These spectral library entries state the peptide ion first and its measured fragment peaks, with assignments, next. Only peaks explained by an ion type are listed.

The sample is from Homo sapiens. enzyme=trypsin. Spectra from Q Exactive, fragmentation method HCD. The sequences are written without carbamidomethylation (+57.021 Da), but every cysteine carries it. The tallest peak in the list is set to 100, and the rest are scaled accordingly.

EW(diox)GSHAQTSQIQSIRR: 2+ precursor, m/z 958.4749
157.107 4 y1-H2O
158.092 4 y1-NH3
175.119 72 y1
209.103 9 internal-HA
282.119 3 internal-GSH
353.154 3 internal-GSHA
444.304 9 y3
514.308 5 y4-NH3
601.237 8 a5
611.222 11 b5-H2O
629.231 9 b5
642.363 11 y5-NH3
644.359 9 y11²⁺
672.268 3 a6
682.255 3 b6-H2O
700.271 9 b6
704.378 12 y12-NH3²⁺
712.887 24 y12²⁺
747.898 3 y13-NH3²⁺
776.403 9 y14-NH3²⁺
784.914 23 y14²⁺
828.322 3 b7
884.944 23 y15-H2O²⁺
885.438 44 y15-NH3²⁺
893.948 21 y15²⁺
900.545 3 y7
949.466 100 precursor-H2O²⁺
970.547 10 y8-NH3
987.572 8 y8
1071.585 12 y9-NH3
1199.650 20 y10-NH3
1216.659 4 y10
1270.693 14 y11-NH3
1287.708 9 y11
1741.819 12 b15
ID confidence: 0.90

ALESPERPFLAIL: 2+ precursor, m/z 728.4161
132.102 5 y1
157.134 88 a2
185.128 78 b2
243.136 3 internal-LE
245.185 22 y2
314.171 17 b3
330.168 2 internal-LES
401.201 4 b4
429.250 3 internal-PFLA
505.260 3 b9-H2O²⁺
514.263 14 b9²⁺
570.806 10 b10²⁺
606.323 6 b11²⁺
740.410 3 internal-PERPFL
783.405 11 b7
829.531 4 y7
1027.523 28 b9
1055.625 35 y9
1112.609 13 a10
1140.613 18 b10
1142.653 32 y10
1183.649 31 a11
1211.642 100 b11
1271.699 17 y11
1324.728 4 b12
ID confidence: 0.99

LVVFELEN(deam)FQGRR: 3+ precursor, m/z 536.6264
171.149 4 internal-VV-CO
175.119 27 y1
185.165 95 a2
199.144 3 internal-VV
213.160 47 b2
215.139 11 internal-EL-CO
219.149 21 internal-VF-CO
243.133 7 internal-EL
247.144 15 internal-VF
249.123 6 internal-FE-CO
277.118 15 internal-FE
312.227 4 b3
323.676 3 y5-NH3²⁺
332.188 100 y5²⁺
358.162 3 internal-LEN(deam)
371.214 4 y3-NH3
376.187 14 internal-VFE
381.189 3 y6-NH3²⁺
388.241 3 y3
389.701 32 y6²⁺
454.223 5 y7²⁺
487.203 2 internal-ELEN(deam)
499.274 3 y4-NH3
510.765 17 y8²⁺
566.277 4 y9-H2O²⁺
575.286 22 y9²⁺
646.344 6 y5-NH3
648.820 59 y10²⁺
663.368 27 y5
689.350 4 y11-H2O²⁺
698.355 87 y11²⁺
747.891 10 y12²⁺
761.369 10 y6-NH3
778.397 9 y6
890.409 6 y7-NH3
907.440 2 y7
1003.499 4 y8-NH3
1132.542 4 y9-NH3
ID confidence: 0.99

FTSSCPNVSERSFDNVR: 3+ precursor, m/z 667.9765
133.043 14 imm. C(cam)
158.095 3 y1-NH3
161.092 5 internal-TS-CO
171.077 4 internal-TS-H2O
175.071 1 internal-SS
175.119 20 y1
189.087 3 internal-TS
207.113 4 internal-SF-CO
212.103 6 internal-PN
221.128 62 a2
231.113 23 b2-H2O
235.107 2 internal-SF
248.070 3 internal-SC
249.123 27 b2
274.187 7 y2
311.172 2 internal-PNV
318.145 12 b3-H2O
371.202 4 y3-NH3
388.230 73 y3
405.177 4 b4-H2O
447.234 5 y7²⁺
485.248 2 y4-H2O
486.233 1 y4-NH3
503.256 10 y4
511.755 1 y8²⁺
527.249 5 internal-PNVSE
555.269 7 y9²⁺
604.804 23 y10²⁺
653.309 2 y11-NH3²⁺
661.821 5 y11²⁺
701.843 7 y12-NH3²⁺
702.340 8 y12-NH3²⁺ M+1
710.352 74 y12²⁺
737.359 4 y6
781.853 4 y13-NH3²⁺
790.367 20 y13²⁺
824.882 1 y14-H2O²⁺
833.883 29 y14²⁺
868.401 5 y15-H2O²⁺
868.897 8 y15-H2O²⁺ M+1
876.427 1 y7-NH3
877.400 100 y15²⁺
918.921 3 y16-H2O²⁺
919.421 4 y16-H2O²⁺ M+1
927.922 24 y16²⁺
1092.514 5 y9-NH3
1402.669 2 y12-NH3
ID confidence: 0.99

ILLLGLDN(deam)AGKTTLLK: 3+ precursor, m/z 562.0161
129.102 21 y1-H2O
130.087 10 y1-NH3
143.118 26 internal-LG-CO
147.113 21 y1
171.113 13 internal-LG
186.124 3 internal-GK
199.181 100 a2
201.123 8 internal-LD-CO
215.138 2 internal-TL
227.176 85 b2
229.118 2 internal-LD
242.186 2 y2-H2O
260.197 7 y2
284.197 26 internal-LLG
286.141 2 internal-GLD
340.260 12 b3
399.223 6 internal-LGLD
416.269 9 y8²⁺
473.783 17 y9²⁺
522.788 3 y10-NH3²⁺
531.295 29 y10²⁺
575.378 6 y5
587.839 10 y11²⁺
607.341 2 y12-H2O²⁺
616.349 22 y12²⁺
663.887 2 y13-H2O²⁺
672.888 16 y13²⁺
729.436 7 y14²⁺
729.936 7 y14²⁺ M+1
760.494 9 y7
831.523 11 y8
946.559 14 y9
1043.567 3 y10-H2O
1044.560 3 y10-NH3
1061.585 35 y10
1231.688 10 y12
ID confidence: 0.99